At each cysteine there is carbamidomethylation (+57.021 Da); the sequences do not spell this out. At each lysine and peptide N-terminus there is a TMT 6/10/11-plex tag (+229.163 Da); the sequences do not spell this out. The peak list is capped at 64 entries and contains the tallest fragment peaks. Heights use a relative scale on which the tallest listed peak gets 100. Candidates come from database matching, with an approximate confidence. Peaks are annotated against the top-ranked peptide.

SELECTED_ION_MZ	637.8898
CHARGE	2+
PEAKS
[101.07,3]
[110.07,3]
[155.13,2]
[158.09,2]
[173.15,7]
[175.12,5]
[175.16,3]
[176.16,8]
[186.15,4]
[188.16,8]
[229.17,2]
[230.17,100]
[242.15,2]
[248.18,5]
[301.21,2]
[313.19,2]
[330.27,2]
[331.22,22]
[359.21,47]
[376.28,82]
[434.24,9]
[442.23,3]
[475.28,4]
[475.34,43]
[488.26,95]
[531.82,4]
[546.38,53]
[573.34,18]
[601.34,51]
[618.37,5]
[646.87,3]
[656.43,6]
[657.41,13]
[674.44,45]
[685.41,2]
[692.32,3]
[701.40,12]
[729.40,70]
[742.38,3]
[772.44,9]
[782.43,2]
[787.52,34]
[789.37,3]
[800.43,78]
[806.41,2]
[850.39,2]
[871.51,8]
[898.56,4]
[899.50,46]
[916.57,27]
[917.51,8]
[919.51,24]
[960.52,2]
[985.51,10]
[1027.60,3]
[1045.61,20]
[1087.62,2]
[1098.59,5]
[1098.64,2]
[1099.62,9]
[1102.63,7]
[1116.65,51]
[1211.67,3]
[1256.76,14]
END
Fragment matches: 101.07 imm Q; 230.17 whole tag; 242.15 internal IQ; 313.19 internal IQA; 331.22 a1; 359.21 b1; 376.28 y1; 442.23 internal EIQA; 475.34 y2; 488.26 b2; 546.38 y3; 573.34 a3; 601.34 b3; 656.43 y4-H2O; 657.41 y4-NH3; 674.44 y4; 701.40 a4; 729.40 b4; 772.44 a5; 782.43 b5-H2O; 787.52 y5; 800.43 b5; 871.51 a6; 898.56 y6-H2O; 899.50 b6; 916.57 y6
Proposed sequence: EEIQAVK
Posterior probability: 99%
Molecular formula: C51[13C]8H101N11[15N]2O17
Mass error: +0.2 ppm
Backbone bonds with an ion: 6 of 6
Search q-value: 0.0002
Stretches of unproven order: none

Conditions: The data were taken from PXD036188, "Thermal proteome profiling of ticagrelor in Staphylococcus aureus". The sample was obtained from Staphylococcus aureus. Sample conditions: tmt mix: ticagrelor doses and temperatures (2D thermal proteome profiling). Digest: trypsin. For these measurements the instrument was Q Exactive.